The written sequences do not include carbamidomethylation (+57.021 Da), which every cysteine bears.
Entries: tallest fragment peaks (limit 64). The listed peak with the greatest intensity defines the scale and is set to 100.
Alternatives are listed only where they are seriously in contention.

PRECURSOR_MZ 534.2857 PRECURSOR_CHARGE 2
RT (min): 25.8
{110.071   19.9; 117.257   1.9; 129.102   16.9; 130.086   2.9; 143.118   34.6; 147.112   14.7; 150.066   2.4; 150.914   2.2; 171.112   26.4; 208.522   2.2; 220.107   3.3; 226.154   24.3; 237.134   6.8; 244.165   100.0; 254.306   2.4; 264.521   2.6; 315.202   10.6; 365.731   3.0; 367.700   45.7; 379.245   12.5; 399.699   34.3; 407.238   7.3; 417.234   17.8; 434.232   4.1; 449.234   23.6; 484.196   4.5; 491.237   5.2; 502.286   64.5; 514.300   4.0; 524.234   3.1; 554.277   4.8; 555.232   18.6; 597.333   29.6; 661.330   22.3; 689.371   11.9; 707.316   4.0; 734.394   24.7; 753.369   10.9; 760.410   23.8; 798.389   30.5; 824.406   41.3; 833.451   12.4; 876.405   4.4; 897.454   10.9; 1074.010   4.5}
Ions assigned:
244.17	y2
502.29	precursor-CH4SO 2+
367.70	y7-CH4SO 2+
824.41	b8
143.12	a2
399.70	y7 2+
798.39	y7
597.33	y6-CH4SO
171.11	b2
734.39	y7-CH4SO
226.15	y2-H2O
760.41	b8-CH4SO
449.23	y8 2+
661.33	y6
110.07	immonium H
417.23	y8-CH4SO 2+
129.10	y1-H2O
147.11	y1
379.25	a4
689.37	b7-CH4SO
897.45	y8
753.37	b7
315.20	y3
407.24	b4
237.13	int. VH
554.28	b5
484.20	int. HM(ox)QA
514.30	y5
130.09	y1-NH3
Call: GIVHM(ox)QAAPK
Assignment confidence: almost certain
Close rivals: n/a
PTMs: oxidation on M5
Molecular formula: C46H78N14O13S
Calculated mass: 1066.5594 Da
Error: -2.3 ppm
Intensity explained: 90%
Cleavages seen: 7 of 9
Protein match: 11-beta-hydroxysteroid dehydrogenase 1 (HSD11B1, P28845)
Residues the ladder does not order: G1-I2, Q6-A7

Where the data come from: The sample analysed here came from Homo sapiens. The spectra were recorded with HCD fragmentation.